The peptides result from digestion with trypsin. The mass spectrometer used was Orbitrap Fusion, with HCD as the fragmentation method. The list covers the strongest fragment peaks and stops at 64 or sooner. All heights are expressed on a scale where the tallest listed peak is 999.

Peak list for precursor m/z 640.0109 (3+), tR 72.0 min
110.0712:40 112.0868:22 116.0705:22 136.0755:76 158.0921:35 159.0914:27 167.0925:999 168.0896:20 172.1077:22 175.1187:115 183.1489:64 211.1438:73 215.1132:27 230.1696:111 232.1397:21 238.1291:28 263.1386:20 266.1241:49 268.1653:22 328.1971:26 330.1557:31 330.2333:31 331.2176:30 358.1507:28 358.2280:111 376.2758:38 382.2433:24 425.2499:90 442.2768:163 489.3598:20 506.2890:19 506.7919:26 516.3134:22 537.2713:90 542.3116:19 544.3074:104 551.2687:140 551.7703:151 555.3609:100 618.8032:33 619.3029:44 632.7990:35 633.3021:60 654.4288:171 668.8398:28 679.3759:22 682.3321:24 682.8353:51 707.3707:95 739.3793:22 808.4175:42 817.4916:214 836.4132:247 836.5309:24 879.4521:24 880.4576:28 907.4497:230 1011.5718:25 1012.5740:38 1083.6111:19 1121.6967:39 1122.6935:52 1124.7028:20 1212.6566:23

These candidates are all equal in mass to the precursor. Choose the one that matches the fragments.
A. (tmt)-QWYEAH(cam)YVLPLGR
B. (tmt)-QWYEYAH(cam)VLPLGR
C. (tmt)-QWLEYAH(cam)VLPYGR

Result: A, (tmt)-QWYEAH(cam)YVLPLGR.

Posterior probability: 90%
Peak labels:
175.12,y1+
232.14,y2+
442.28,y4+
555.36,y5+
654.43,y6+
817.49,y7+
1011.57,y8+
506.29,y8++
358.23,b1+
544.31,b2+
707.37,b3+
836.41,b4+
907.45,b5+
551.27,b6++
632.80,b7++
682.33,b8++
158.09,y1-NH3+
215.11,y2-NH3+
328.20,y3-NH3+
425.25,y4-NH3+
330.23,a1+
516.31,a2+
679.38,a3+
808.42,a4+
879.45,a5+
183.15,int LP-CO
211.14,int LP
238.13,int AH(cam)-CO
263.14,int YV
266.12,int AH(cam)
268.17,int PLG
330.16,int H(cam)Y-CO
358.15,int H(cam)Y
110.07,imm. H
112.09,imm. R-NH3
136.08,imm. Y
159.09,imm. W
230.17,intact tag
551.77,b6++ M+1